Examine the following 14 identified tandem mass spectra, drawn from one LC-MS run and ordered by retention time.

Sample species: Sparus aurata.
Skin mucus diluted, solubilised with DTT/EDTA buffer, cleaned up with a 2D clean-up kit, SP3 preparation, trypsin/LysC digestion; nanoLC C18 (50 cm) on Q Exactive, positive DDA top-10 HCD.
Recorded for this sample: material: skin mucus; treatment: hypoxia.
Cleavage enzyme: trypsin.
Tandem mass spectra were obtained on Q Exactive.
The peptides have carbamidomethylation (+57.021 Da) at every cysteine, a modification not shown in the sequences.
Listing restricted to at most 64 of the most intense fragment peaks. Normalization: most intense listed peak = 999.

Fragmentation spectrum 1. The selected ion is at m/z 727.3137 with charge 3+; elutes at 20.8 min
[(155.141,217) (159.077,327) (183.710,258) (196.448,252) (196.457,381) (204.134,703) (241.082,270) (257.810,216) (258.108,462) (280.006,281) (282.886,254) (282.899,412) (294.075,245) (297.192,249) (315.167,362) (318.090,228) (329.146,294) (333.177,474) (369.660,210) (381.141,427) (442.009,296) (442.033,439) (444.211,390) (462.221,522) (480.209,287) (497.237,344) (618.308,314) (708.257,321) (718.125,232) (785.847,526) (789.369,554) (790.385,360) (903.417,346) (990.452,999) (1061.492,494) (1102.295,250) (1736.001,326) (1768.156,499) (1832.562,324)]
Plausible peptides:
1. QEASVNGSGDSSASNGNGVEEGK | 0.90
Molecular formula: C83H134N28O41; Theoretical neutral mass: 2178.9261 Da; Share of listed intensity explained: 48%; Backbone bonds with an ion: 10 of 22; Protein: Nuclear autoantigenic sperm protein (histone-binding) (nasp, A0A671Y6N3); Organism: Sparus aurata; Residues the ladder does not order: Q1-E2, S4-S12, G16-N17, G18-V19, G22-K23
Annotation: y2 at 204.13, y3 at 333.18, y4 at 462.22, y6 at 618.31, y8 at 789.37, y9 at 903.42, y10 at 990.45, y11 at 1061.49, b2 at 258.11, b3 at 329.15, y3-H2O at 315.17, y4-H2O at 444.21, b2-NH3 at 241.08, b5-H2O at 497.24, int AS at 159.08

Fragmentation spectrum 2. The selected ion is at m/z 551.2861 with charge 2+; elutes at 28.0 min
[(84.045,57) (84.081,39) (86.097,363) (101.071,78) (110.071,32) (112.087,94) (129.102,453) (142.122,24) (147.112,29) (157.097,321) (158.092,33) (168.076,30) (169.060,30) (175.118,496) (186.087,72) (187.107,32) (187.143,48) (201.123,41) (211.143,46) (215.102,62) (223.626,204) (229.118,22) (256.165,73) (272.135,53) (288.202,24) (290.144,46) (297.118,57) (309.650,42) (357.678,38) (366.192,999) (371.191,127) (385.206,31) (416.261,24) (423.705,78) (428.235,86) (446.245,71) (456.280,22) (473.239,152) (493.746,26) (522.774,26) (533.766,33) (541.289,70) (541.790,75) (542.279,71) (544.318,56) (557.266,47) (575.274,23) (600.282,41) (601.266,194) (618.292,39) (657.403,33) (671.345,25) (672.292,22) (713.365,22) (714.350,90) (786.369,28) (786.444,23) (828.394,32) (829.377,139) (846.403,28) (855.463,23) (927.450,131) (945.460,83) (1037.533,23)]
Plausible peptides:
1. GVVDIGDRDR | 0.99
Molecular formula: C44H76N16O17; Theoretical neutral mass: 1100.5574 Da; Share of listed intensity explained: 76%; Backbone bonds with an ion: 8 of 9; Protein: Desmoplakin b (LOC115591463, A0A671W225); Organism: Sparus aurata; Residues the ladder does not order: G6-D7
Annotation: y1 at 175.12, y2 at 290.14, y3 at 446.25, y5 at 618.29, y5++ at 309.65, y6++ at 366.19, y7 at 846.40, y7++ at 423.71, y8++ at 473.24, y9++ at 522.77, b2 at 157.10, b3 at 256.17, b4 at 371.19, b9 at 927.45, y1-NH3 at 158.09, y2-H2O at 272.14, y3-H2O at 428.24, y5-H2O at 600.28, y5-NH3 at 601.27, y6-H2O at 713.37, y6-NH3 at 714.35, y6-NH3++ at 357.68, y7-H2O at 828.39, y7-NH3 at 829.38, a2 at 129.10, prec-H2O++ at 542.28, int VD-CO at 187.11, int DI-CO at 201.12, int VD at 215.10, int DI at 229.12, int VDIG at 385.21, immonium L/I at 86.10, immonium R-NH3 at 112.09

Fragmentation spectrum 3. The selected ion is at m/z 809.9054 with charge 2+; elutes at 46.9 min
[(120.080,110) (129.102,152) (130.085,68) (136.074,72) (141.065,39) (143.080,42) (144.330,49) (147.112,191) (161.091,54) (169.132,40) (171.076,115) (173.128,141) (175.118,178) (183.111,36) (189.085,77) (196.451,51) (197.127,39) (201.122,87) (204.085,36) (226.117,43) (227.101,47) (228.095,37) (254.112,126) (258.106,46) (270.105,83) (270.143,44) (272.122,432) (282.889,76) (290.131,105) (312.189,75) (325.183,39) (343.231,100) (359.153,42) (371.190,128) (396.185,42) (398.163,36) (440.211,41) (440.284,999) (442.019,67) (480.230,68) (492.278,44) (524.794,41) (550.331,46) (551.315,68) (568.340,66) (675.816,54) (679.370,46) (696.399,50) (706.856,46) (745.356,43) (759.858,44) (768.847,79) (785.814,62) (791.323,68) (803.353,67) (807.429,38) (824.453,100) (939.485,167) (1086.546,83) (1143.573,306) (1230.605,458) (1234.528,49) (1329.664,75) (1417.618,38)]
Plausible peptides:
1. TSTVSGFDQQQPPVK | 0.99
Molecular formula: C70H111N19O25; Theoretical neutral mass: 1617.7999 Da; Share of listed intensity explained: 69%; Backbone bonds with an ion: 12 of 14; Protein: Intersectin 1 (ITSN1, A0A671WMD2); Organism: Sparus aurata; Residues the ladder does not order: T1-S2, P13-V14
Annotation: y1 at 147.11, y3 at 343.23, y4 at 440.28, y5 at 568.34, y6 at 696.40, y7 at 824.45, y8 at 939.49, y9 at 1086.55, y10 at 1143.57, y11 at 1230.61, y12 at 1329.66, b2 at 189.09, b3 at 290.13, y1-H2O at 129.10, y1-NH3 at 130.09, y5-NH3 at 551.32, y6-NH3 at 679.37, y7-NH3 at 807.43, y13-H2O++ at 706.86, b2-H2O at 171.08, b3-H2O at 272.12, b4-H2O at 371.19, a2 at 161.09, int PV-CO at 169.13, int TV-CO at 173.13, int TV-H2O at 183.11, int PV at 197.13, int TV at 201.12, int QP at 226.12, immonium F at 120.08

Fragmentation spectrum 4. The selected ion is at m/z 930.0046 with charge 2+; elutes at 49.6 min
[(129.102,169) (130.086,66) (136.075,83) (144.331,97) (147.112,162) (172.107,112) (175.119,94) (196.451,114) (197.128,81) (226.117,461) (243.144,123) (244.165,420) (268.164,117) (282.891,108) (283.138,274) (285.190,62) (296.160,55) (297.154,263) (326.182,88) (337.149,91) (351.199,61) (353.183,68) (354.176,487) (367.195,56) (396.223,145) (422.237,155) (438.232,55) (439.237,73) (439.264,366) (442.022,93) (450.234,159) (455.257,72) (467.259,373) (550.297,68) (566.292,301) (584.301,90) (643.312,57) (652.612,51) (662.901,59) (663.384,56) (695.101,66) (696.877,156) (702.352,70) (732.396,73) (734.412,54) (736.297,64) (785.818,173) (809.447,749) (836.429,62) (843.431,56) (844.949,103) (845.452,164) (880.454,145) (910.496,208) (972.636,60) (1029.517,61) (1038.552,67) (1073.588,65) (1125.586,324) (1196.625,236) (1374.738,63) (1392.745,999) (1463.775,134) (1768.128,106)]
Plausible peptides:
1. IGPQAPVASQTPPTAAQPK | 0.99
Molecular formula: C82H135N23O26; Theoretical neutral mass: 1857.9949 Da; Share of listed intensity explained: 74%; Backbone bonds with an ion: 11 of 18; Protein: Zinc finger protein 346 (ZNF346, A0A671XG34); Organism: Sparus aurata; Residues the ladder does not order: I1-G2, P6-V7, P12-Q17
Annotation: y1 at 147.11, y2 at 244.17, y8 at 809.45, y9 at 910.50, y10 at 1038.55, y11 at 1125.59, y12 at 1196.63, y14 at 1392.75, y14++ at 696.88, y15 at 1463.78, y15++ at 732.40, y17++ at 844.95, b3 at 268.16, b4 at 396.22, b5 at 467.26, b7 at 663.38, b8 at 734.41, y1-H2O at 129.10, y1-NH3 at 130.09, y14-H2O at 1374.74, y17-NH3++ at 836.43, b5-NH3 at 450.23, a5 at 439.26, int PV at 197.13, int PQ at 226.12, int GPQ at 283.14, int TPP at 296.16, int PQA at 297.15, int GPQA at 354.18, int PPTA at 367.20, int PPTAA at 438.23, int PPTAAQ at 566.29, int PVASQT at 584.30, y17++ iso1 at 845.45

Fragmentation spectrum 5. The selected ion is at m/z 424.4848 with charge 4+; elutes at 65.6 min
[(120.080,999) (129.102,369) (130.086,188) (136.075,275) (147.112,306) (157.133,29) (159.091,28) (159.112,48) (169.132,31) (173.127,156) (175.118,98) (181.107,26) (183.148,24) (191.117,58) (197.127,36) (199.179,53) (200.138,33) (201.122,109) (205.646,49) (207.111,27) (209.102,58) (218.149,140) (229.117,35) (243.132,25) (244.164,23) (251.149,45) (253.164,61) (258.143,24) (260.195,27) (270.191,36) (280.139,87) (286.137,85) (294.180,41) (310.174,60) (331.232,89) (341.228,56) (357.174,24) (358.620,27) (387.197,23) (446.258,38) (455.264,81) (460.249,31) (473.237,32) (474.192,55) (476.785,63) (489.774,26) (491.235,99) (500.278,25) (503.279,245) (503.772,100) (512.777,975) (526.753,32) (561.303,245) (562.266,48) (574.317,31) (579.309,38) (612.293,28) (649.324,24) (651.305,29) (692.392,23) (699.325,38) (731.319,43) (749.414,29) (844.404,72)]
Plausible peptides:
1. LRAPLSRDDPAGDLAK | 0.99
Molecular formula: C72H123N23O24; Theoretical neutral mass: 1693.9111 Da; Share of listed intensity explained: 52%; Backbone bonds with an ion: 10 of 15; Protein: Envoplakin a (evpla, A0A671YGU6); Organism: Sparus aurata; Residues the ladder does not order: L1-R2, P4-D8
Annotation: y1 at 147.11, y2 at 218.15, y3 at 331.23, y4 at 446.26, y5 at 503.28, y6 at 574.32, b2 at 270.19, b3 at 341.23, b8++ at 455.26, b9++ at 512.78, b10++ at 561.30, y1-H2O at 129.10, y1-NH3 at 130.09, y2-H2O at 200.14, y2-NH3 at 201.12, b2-NH3 at 253.16, b9-H2O++ at 503.77, int DL at 229.12, int GDL at 286.14, int AGDL at 357.17, int SRDD at 474.19

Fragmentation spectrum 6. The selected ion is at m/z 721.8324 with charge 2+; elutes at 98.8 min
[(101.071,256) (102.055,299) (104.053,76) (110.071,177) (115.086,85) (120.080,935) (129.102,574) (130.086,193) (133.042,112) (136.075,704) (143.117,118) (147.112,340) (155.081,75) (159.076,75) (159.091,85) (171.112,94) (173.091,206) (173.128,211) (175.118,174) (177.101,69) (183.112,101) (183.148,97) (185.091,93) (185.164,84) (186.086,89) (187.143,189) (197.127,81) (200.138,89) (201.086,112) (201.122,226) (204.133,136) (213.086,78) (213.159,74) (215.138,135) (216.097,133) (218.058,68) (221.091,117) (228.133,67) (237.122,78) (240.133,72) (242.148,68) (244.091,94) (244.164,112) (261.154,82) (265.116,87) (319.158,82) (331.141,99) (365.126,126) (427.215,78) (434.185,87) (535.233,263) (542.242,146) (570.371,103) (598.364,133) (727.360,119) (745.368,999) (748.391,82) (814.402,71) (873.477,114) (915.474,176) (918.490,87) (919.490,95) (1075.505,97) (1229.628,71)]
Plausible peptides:
1. YGFCGIPITDDGK | 0.99
Molecular formula: C64H95N15O21S; Theoretical neutral mass: 1441.6548 Da; Share of listed intensity explained: 58%; Backbone bonds with an ion: 9 of 12; Protein: Inosine-5'-monophosphate dehydrogenase (IMPDH2, A0A671YWZ2); Organism: Sparus aurata; Residues the ladder does not order: Y1-G2, G5-I6, P7-I8
Annotation: y1 at 147.11, y2 at 204.13, y3 at 319.16, y4 at 434.19, y5 at 535.23, y7 at 745.37, y9 at 915.47, y10 at 1075.51, b2 at 221.09, y1-H2O at 129.10, y1-NH3 at 130.09, y7-H2O at 727.36, int GI-CO at 143.12, int GI at 171.11, int IT-CO at 187.14, int IT-H2O at 197.13, int IT at 215.14, int CG at 218.06, int CGI at 331.14, int GFC at 365.13, int PITD at 427.22, int PITDD at 542.24, immonium F at 120.08, immonium C(cam) at 133.04, immonium Y at 136.08

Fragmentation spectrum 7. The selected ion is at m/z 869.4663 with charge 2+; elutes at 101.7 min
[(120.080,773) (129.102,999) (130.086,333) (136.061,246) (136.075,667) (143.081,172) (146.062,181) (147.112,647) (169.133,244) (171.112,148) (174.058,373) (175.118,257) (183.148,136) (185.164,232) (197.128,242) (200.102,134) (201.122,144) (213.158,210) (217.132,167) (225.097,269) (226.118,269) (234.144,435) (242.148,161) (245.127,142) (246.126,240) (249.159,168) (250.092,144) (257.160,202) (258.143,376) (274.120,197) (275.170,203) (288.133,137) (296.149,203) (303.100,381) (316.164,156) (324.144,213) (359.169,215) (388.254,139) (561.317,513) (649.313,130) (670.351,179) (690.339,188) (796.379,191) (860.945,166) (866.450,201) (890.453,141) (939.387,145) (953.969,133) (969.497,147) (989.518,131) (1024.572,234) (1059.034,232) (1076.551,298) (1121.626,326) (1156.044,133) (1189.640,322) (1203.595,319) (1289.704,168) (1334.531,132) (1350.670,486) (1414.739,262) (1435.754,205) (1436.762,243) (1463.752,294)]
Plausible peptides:
1. LVADAVRDEYAFLQK | 0.99
Molecular formula: C79H124N20O24; Theoretical neutral mass: 1736.9097 Da; Share of listed intensity explained: 41%; Backbone bonds with an ion: 7 of 14; Protein: Dynamin-1-like protein (DNM1L, A0A671VEB2); Organism: Sparus aurata; Residues the ladder does not order: L1-V2, A3-D4, A5-E9, Y10-A11
Annotation: y1 at 147.11, y2 at 275.17, y3 at 388.25, y11++ at 670.35, b2 at 213.16, b9 at 969.50, b11 at 1203.60, b12 at 1350.67, b13 at 1463.75, y1-H2O at 129.10, y1-NH3 at 130.09, y2-H2O at 257.16, y2-NH3 at 258.14, a2 at 185.16, a13 at 1435.75, prec-NH3++ at 860.95, immonium F at 120.08, immonium Y at 136.08, a13 iso1 at 1436.76

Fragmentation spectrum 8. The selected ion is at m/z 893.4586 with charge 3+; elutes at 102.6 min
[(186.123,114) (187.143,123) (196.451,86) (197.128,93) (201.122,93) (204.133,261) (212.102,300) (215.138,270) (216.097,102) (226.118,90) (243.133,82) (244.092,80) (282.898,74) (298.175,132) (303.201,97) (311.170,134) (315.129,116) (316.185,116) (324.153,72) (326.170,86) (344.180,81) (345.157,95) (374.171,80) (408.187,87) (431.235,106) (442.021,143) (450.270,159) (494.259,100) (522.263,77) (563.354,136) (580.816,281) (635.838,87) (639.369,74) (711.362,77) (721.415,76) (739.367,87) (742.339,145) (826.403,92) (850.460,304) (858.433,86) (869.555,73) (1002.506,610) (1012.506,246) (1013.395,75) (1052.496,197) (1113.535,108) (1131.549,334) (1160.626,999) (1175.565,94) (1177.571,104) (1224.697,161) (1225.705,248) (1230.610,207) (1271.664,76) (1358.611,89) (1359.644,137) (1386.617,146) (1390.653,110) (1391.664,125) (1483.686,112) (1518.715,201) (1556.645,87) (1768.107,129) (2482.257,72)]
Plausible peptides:
1. KYGGPPPESVYSGAQPNVGTEIFVGK | 0.90
Molecular formula: C122H184N30O38; Theoretical neutral mass: 2677.3388 Da; Share of listed intensity explained: 43%; Backbone bonds with an ion: 10 of 25; Protein: Synaptotagmin binding, cytoplasmic RNA interacting protein (SYNCRIP, A0A671U0E9); Organism: Sparus aurata; Residues the ladder does not order: K1-E8, S9-V10, S12-A14, P16-V18, G19-E21, G25-K26
Annotation: y2 at 204.13, y3 at 303.20, y4 at 450.27, y5 at 563.35, y8 at 850.46, y11 at 1160.63, y11++ at 580.82, b8 at 826.40, b10 at 1012.51, b11 at 1175.57, b14 at 1390.65, b15 at 1518.72, y2-H2O at 186.12, y12-NH3 at 1271.66, y12-H2O++ at 635.84, int GGP at 212.10, int SGA at 216.10, int PNV at 311.17, int PPE at 324.15, int TEI-H2O at 326.17, int TEI at 344.18, b14 iso1 at 1391.66

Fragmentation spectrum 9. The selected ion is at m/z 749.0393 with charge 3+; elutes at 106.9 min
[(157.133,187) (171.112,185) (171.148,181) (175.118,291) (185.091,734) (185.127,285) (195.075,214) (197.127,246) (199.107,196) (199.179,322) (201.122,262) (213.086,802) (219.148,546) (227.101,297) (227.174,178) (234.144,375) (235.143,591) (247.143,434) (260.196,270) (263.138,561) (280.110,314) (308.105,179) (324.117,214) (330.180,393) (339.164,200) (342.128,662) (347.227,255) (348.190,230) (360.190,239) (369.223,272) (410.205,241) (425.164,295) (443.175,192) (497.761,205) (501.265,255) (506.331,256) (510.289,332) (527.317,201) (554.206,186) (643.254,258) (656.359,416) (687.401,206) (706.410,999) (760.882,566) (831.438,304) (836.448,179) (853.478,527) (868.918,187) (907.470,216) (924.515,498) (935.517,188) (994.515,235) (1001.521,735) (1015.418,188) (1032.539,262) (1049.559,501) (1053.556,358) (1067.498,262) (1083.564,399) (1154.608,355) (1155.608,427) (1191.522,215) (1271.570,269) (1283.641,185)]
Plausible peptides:
1. VYFVTDPAATLCHSSLNPPR | 0.90
Molecular formula: C100H153N27O30S; Theoretical neutral mass: 2244.0997 Da; Share of listed intensity explained: 15%; Backbone bonds with an ion: 8 of 19; Protein: TAP binding protein (tapasin), tandem duplicate 1 (tapbp.1, A0A671TGC6); Organism: Sparus aurata; Residues the ladder does not order: V1-Y2, T5-D6, P7-L11, H13-N17
Annotation: y1 at 175.12, y3 at 369.22, y8 at 907.47, y9 at 1067.50, y14++ at 760.88, y16++ at 868.92, b2 at 263.14, b3 at 410.21, a2 at 235.14

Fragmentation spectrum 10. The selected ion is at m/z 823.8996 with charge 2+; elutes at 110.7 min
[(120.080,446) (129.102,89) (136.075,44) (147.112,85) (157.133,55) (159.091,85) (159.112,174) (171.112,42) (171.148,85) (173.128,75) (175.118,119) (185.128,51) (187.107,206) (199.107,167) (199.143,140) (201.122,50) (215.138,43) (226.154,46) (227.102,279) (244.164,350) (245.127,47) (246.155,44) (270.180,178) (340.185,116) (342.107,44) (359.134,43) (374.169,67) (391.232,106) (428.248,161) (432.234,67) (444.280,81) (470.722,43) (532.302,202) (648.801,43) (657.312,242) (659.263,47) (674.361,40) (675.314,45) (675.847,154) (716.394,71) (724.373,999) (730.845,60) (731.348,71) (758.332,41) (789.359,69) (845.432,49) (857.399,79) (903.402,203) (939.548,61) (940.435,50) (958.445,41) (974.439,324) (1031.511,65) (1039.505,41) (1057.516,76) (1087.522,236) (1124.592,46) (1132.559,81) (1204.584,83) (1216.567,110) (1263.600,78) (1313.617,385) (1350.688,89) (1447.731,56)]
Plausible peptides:
1. SVFPELANNNEWAR | 0.99
Molecular formula: C73H107N21O23; Theoretical neutral mass: 1645.7849 Da; Share of listed intensity explained: 40%; Backbone bonds with an ion: 11 of 13; Protein: 26S proteasome non-ATPase regulatory subunit 3 (PSMD3, A0A671WHM3); Organism: Sparus aurata; Residues the ladder does not order: S1-V2, N10-E11
Annotation: y1 at 175.12, y2 at 246.16, y3 at 432.23, y5 at 675.31, y6 at 789.36, y7 at 903.40, y8 at 974.44, y9 at 1087.52, y10 at 1216.57, y11 at 1313.62, y11++ at 657.31, y12++ at 730.85, b2 at 187.11, y11-NH3++ at 648.80, a2 at 159.11, int PEL at 340.19, int FPE at 374.17, immonium F at 120.08, immonium W at 159.09, y12++ iso1 at 731.35
Probably mixed in: VTPPEGYDVVTVFPK (2+), giving y1 at 147.11, b2 at 201.12, y2 at 244.16, y3 at 391.23, b9 at 958.45, b10 at 1057.52, y10 at 1124.59, y12 at 1350.69, y13 at 1447.73

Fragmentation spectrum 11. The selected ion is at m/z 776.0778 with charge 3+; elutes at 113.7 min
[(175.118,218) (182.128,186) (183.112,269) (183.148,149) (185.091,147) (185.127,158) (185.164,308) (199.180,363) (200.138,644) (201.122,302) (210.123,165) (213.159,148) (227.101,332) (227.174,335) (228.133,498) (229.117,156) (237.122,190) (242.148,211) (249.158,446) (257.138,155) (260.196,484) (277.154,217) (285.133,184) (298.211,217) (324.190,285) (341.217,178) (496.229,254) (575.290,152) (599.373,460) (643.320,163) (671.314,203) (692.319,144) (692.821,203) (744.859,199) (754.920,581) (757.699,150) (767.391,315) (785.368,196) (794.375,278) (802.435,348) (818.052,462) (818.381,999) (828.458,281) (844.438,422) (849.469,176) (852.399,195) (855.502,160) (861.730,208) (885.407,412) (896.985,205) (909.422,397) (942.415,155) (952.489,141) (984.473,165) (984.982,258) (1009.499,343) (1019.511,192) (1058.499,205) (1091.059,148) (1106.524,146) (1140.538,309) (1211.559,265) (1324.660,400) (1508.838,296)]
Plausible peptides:
1. YLEQHFPSLNIENRPEVLK | 0.90
Molecular formula: C106H164N28O31; Theoretical neutral mass: 2325.2117 Da; Share of listed intensity explained: 29%; Backbone bonds with an ion: 7 of 18; Protein: Heterochromatin protein 1-binding protein 3 (HP1BP3, A0A671YHR3); Organism: Sparus aurata; Residues the ladder does not order: Y1-L2, E3-Q4, P7-E12, N13-E16, L18-K19
Annotation: y2 at 260.20, y7 at 855.50, y13 at 1508.84, y13++ at 754.92, y14++ at 828.46, y15++ at 896.99, b2 at 277.15, b5 at 671.31, b6 at 818.38, b16++ at 984.47, b11-H2O at 1324.66, a2 at 249.16, a5 at 643.32, int LNI at 341.22, b16++ iso1 at 984.98

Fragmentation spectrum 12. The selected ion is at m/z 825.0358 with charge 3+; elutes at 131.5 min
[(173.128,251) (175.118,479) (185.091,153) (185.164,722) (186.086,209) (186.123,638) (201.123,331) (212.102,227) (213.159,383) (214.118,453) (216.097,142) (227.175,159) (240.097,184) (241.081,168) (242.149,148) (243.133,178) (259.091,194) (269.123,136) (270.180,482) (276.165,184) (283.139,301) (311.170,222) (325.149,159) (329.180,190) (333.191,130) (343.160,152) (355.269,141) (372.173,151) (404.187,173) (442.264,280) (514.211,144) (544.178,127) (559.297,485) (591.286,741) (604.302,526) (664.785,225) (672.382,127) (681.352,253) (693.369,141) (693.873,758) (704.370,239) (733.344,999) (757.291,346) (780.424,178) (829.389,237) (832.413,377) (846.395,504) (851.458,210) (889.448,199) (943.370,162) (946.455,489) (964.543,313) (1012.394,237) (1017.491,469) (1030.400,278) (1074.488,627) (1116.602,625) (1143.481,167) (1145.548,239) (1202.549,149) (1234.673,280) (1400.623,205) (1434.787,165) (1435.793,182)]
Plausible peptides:
1. [Gln->pyro-Glu]-QRCEAEWSLQGAPMPDSVDWK | 0.90
Molecular formula: C107H157N29O35S2; Theoretical neutral mass: 2472.0838 Da; Share of listed intensity explained: 16%; Backbone bonds with an ion: 9 of 20; Residues the ladder does not order: Q1-E6, P13-M14, P15-D19, W20-K21
Annotation: y2 at 333.19, y7 at 846.40, y9 at 1074.49, y11 at 1202.55, b6 at 757.29, b7 at 943.37, b8 at 1030.40, b9 at 1143.48, b11++ at 664.79, y3-NH3++ at 216.10, b8-H2O at 1012.39
Probably mixed in: ISQLEEELEEEQANVESLNDR (3+), giving y1 at 175.12, b2 at 201.12, b3 at 329.18, y3 at 404.19, b4 at 442.26, y5 at 604.30, y6 at 733.34, b7 at 829.39, y7 at 832.41, y8 at 946.46, y9 at 1017.49, y10 at 1145.55

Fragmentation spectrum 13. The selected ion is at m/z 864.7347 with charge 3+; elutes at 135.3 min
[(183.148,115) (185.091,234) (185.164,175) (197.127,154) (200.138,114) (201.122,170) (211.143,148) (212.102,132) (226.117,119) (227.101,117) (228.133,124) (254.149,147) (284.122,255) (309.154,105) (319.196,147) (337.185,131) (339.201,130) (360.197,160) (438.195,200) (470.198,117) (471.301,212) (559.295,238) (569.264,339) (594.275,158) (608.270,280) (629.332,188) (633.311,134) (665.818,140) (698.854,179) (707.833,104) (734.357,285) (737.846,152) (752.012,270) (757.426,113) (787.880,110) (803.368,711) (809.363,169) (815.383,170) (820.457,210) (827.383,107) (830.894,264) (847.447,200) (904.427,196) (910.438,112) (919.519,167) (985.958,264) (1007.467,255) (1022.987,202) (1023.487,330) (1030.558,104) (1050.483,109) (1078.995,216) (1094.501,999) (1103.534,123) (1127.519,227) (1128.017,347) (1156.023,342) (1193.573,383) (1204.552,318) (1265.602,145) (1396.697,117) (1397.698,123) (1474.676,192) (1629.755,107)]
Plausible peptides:
1. [Acetyl]-AAPGPGEYFSVGSHVSCLTCLGQR | 0.99
Molecular formula: C111H170N32O36S2; Theoretical neutral mass: 2591.1897 Da; Share of listed intensity explained: 54%; Backbone bonds with an ion: 17 of 23; Protein: LSM12 homolog b (LSM12, A0A671YF40); Organism: Sparus aurata; Residues the ladder does not order: A1-A2, S10-V11, G12-S13, C20-L21, G22-R24
Annotation: y3 at 360.20, y5 at 633.31, y6 at 734.36, y7 at 847.45, y8 at 1007.47, y9 at 1094.50, y10 at 1193.57, y11++ at 665.82, y13 at 1474.68, y13++ at 737.85, y15++ at 830.89, y16++ at 904.43, y17++ at 985.96, y18++ at 1050.48, y19++ at 1079.00, y20++ at 1127.52, y21++ at 1156.02, y22++ at 1204.55, y22+++ at 803.37, b2 at 185.09, a3 at 254.15, int GPG at 212.10, int APG at 226.12, int PGE at 284.12, int PGPG at 309.15, int PGPGE at 438.20, y20++ iso1 at 1128.02

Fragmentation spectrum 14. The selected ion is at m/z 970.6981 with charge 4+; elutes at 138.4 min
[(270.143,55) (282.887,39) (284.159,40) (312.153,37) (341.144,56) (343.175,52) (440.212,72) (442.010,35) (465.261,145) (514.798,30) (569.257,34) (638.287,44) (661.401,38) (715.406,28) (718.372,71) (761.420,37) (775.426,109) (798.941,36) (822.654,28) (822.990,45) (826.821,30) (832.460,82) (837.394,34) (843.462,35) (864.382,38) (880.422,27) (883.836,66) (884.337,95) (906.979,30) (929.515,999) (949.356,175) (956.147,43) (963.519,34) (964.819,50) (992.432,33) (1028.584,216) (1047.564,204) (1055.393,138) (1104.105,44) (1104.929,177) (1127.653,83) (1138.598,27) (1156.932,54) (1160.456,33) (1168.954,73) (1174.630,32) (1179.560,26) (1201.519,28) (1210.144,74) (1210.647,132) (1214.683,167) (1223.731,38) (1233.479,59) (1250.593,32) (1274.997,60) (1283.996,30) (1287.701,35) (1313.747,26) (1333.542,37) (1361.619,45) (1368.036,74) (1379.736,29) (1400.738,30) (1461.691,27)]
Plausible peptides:
1. HKNEEPEGAENDDADDMPDVQETVSVVPGSTLLWR | 0.90
Molecular formula: C163H251N45O63S; Theoretical neutral mass: 3878.7541 Da; Share of listed intensity explained: 64%; Backbone bonds with an ion: 15 of 34; Protein: Oxysterol-binding protein (OSBPL2, A0A671TZ31); Organism: Sparus aurata; Residues the ladder does not order: H1-E5, P6-E7, G8-A9, E10-D16, P18-D19, G29-R35
Annotation: y7 at 832.46, y8 at 929.52, y8++ at 465.26, y9 at 1028.58, y9++ at 514.80, y10 at 1127.65, y11 at 1214.68, y12 at 1313.75, b5 at 638.29, b7 at 864.38, b9 at 992.43, b16++ at 883.84, b17++ at 949.36, b19++ at 1055.39, b20++ at 1104.93, b21++ at 1168.95, b22++ at 1233.48, b22+++ at 822.65, b23++ at 1284.00, b24++ at 1333.54, b21-NH3++ at 1160.46, b23-H2O++ at 1275.00, b25-H2O++ at 1368.04, int PDV at 312.15, int PDVQ at 440.21, int PDVQE at 569.26, b22+++ iso1 at 822.99, b16++ iso1 at 884.34